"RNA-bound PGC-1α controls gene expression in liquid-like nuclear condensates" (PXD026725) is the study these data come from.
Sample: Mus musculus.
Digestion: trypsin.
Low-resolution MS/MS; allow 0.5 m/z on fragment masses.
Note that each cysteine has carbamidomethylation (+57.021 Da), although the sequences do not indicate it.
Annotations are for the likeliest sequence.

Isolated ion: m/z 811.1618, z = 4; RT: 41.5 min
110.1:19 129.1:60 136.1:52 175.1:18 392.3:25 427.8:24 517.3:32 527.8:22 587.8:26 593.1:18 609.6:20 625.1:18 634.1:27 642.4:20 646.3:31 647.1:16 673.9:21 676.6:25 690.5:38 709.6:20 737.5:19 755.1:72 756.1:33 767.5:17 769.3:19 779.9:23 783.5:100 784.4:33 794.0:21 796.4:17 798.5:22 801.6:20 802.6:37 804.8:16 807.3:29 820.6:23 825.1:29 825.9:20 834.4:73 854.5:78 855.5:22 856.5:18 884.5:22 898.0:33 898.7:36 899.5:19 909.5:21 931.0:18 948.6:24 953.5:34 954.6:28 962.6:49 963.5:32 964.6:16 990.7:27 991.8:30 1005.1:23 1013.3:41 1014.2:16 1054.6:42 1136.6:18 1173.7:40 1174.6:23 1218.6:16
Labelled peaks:
175.1	y1
517.3	y4
646.3	y5
392.3	y6^2
854.5	y7
427.8	y7^2
953.5	y8
1054.6	y9
527.8	y9^2
609.6	y10^2
634.1	b12^2
690.5	b13^2
755.1	b14^2
834.4	b16^2
898.0	b17^2
962.6	b18^2
1013.3	b19^2
820.6	b23^3
909.5	b25^3
825.1	b16-H2O^2
783.5	b15^2 or y6
1136.6	b21-NH3^2 or b21-H2O^2
110.1	imm. H
136.1	imm. Y
647.1	y5 13C
855.5	y7 13C
Call: VNGRRPLTTSPSLEGTQETYTVAHEENVR - almost certain, 99%
Error: +1.8 ppm
Bond coverage: 14 of 28
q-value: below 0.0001
Organism: Mus musculus
Neutral mass: 3240.618 Da
Order not shown by the fragments: V1-S12, G15-T16, E26-V28